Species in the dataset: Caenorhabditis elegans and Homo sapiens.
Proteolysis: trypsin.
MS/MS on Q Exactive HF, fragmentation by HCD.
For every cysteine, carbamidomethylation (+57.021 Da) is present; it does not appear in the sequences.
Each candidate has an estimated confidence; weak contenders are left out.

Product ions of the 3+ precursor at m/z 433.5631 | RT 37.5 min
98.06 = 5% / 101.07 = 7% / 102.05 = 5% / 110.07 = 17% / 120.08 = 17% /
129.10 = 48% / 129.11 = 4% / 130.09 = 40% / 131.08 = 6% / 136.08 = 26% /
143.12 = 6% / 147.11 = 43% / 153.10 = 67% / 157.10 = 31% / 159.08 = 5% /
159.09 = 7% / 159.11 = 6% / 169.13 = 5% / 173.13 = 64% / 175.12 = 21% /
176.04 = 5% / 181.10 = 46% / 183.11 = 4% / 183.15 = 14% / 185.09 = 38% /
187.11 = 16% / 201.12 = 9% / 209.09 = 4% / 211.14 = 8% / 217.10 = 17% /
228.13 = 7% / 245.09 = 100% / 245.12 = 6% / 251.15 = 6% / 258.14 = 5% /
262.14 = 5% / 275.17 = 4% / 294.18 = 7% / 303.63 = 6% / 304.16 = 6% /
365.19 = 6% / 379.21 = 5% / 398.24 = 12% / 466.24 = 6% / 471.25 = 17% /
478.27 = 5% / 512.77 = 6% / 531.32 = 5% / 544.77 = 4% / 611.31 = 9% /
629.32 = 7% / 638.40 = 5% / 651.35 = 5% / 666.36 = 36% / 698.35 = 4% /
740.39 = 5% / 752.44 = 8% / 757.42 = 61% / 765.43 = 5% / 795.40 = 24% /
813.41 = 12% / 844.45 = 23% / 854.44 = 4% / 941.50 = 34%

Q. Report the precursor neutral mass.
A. 1297.667 Da, where the mass equals 3 times (m/z − 1.00728).

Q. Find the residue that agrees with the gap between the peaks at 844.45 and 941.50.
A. Peak-to-peak difference 97.05; matches proline (P), residue mass 97.05.

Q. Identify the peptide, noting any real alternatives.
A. LPM[Oxidation]PSPERLDK (0.99)

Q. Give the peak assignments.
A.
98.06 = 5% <?> / 101.07 = 7% <?> / 102.05 = 5% <immonium E> / 110.07 = 17% <?> / 120.08 = 17% <?> /
129.10 = 48% <y1-H2O+> / 129.11 = 4% <immonium R> / 130.09 = 40% <y1-NH3+> / 131.08 = 6% <?> / 136.08 = 26% <?> /
143.12 = 6% <?> / 147.11 = 43% <y1+> / 153.10 = 67% <?> / 157.10 = 31% <?> / 159.08 = 5% <?> /
159.09 = 7% <?> / 159.11 = 6% <?> / 169.13 = 5% <?> / 173.13 = 64% <?> / 175.12 = 21% <?> /
176.04 = 5% <?> / 181.10 = 46% <?> / 183.11 = 4% <?> / 183.15 = 14% <a2+> / 185.09 = 38% <?> /
187.11 = 16% <?> / 201.12 = 9% <?> / 209.09 = 4% <?> / 211.14 = 8% <b2+> / 217.10 = 17% <?> /
228.13 = 7% <?> / 245.09 = 100% <?> / 245.12 = 6% <?> / 251.15 = 6% <?> / 258.14 = 5% <?> /
262.14 = 5% <y2+> / 275.17 = 4% <?> / 294.18 = 7% <b3-CH4SO+> / 303.63 = 6% <?> / 304.16 = 6% <?> /
365.19 = 6% <?> / 379.21 = 5% <y6++> / 398.24 = 12% <?> / 466.24 = 6% <?> / 471.25 = 17% <y8++> /
478.27 = 5% <?> / 512.77 = 6% <y9-CH4SO++> / 531.32 = 5% <y4+> / 544.77 = 4% <y9++> / 611.31 = 9% <int PERLD> /
629.32 = 7% <?> / 638.40 = 5% <?> / 651.35 = 5% <?> / 666.36 = 36% <?> / 698.35 = 4% <?> /
740.39 = 5% <y6-NH3+> / 752.44 = 8% <?> / 757.42 = 61% <y6+> / 765.43 = 5% <?> / 795.40 = 24% <?> /
813.41 = 12% <?> / 844.45 = 23% <y7+> / 854.44 = 4% <?> / 941.50 = 34% <y8+>

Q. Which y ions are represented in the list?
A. y1, y2, y4, y6, y7, y8 and y9.